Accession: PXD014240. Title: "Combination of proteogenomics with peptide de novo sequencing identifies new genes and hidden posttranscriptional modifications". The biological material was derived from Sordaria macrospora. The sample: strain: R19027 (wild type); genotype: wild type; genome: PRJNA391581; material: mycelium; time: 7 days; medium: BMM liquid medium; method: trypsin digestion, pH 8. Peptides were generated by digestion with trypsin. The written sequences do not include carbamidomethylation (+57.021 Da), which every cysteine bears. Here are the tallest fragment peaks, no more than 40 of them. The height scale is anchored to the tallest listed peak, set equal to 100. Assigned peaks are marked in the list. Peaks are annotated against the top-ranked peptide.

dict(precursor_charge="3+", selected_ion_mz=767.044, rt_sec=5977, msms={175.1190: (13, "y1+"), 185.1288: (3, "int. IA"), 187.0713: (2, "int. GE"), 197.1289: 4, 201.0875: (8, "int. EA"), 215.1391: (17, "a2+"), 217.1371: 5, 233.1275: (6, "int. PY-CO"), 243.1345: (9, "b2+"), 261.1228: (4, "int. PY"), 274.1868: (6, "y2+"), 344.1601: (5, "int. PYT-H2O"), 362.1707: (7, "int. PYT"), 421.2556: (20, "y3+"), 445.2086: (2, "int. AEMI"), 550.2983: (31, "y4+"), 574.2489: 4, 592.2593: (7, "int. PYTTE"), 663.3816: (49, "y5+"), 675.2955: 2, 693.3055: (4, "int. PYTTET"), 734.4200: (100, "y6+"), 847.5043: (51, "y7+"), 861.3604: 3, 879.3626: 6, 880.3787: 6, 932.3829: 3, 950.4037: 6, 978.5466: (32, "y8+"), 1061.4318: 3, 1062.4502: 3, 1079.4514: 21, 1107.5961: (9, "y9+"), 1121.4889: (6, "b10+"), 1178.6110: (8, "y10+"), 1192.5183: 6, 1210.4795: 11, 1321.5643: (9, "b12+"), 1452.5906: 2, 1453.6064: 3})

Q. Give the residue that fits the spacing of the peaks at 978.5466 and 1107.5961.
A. Observed difference: 129.0495. Matching residue: glutamate (E). Residue mass: 129.0426.

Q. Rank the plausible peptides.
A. ELPYTTETGEAEMIALEFVR, confident, 99%

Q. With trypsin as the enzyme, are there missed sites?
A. No, none.

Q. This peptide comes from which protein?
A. COP9 signalosome complex subunit 6 (SMACR_07365, A0A8S8ZQD8), residues 195 to 214.

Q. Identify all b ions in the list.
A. b2, b10 and b12.

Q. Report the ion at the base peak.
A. At m/z 734.4200 the ion is y6+, which denotes the last 6 residues (ALEFVR), charge 1+.